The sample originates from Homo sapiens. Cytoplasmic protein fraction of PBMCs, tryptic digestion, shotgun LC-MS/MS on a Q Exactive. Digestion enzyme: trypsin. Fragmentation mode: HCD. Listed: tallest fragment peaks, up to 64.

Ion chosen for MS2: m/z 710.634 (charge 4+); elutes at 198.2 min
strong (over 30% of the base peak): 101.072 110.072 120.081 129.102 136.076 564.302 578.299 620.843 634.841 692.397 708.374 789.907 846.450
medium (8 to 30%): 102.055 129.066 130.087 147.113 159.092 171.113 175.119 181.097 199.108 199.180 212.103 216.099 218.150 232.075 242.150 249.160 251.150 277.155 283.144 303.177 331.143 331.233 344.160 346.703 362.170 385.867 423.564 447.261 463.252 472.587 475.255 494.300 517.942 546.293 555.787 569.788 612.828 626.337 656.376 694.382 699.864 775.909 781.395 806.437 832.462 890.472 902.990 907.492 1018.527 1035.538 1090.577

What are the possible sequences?
REKLEAYQHLFYLLQTNPTYLAK, 0.99

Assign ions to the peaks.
{"101.072": "imm. Q", "102.055": "imm. E", "110.072": "imm. H", "120.081": "imm. F", "129.102": "y1-18", "130.087": "y1-17", "136.076": "imm. Y", "147.113": "y1", "171.113": "internal PT-28", "181.097": "internal PT-18", "199.108": "internal PT", "212.103": "internal NP", "216.099": "internal TN", "218.150": "y2", "242.150": "internal LQ", "249.160": "internal YL-28", "251.150": "internal HL", "277.155": "internal YL", "331.233": "y3", "344.160": "internal PTY-18", "346.703": "y6(2+)", "362.170": "internal PTY", "385.867": "b9(3+)", "423.564": "b10(3+)", "472.587": "b11(3+)", "475.255": "internal PTYL", "494.300": "y4", "546.293": "internal PTYLA", "569.788": "b9-17(2+)", "578.299": "b9(2+)", "634.841": "b10(2+)", "656.376": "b5", "692.397": "y6", "699.864": "b11-17(2+)", "708.374": "b11(2+)", "781.395": "b12-17(2+)", "789.907": "b12(2+)", "806.437": "y7", "846.450": "b13(2+)", "890.472": "b7", "902.990": "b14(2+)", "907.492": "y8", "1018.527": "b8", "1035.538": "y9"}

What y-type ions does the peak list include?
y1, y2, y3, y4, y6, y7, y8 and y9.

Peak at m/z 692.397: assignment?
m/z 692.397 corresponds to y6, i.e. the last 6 residues (PTYLAK), charge 1+.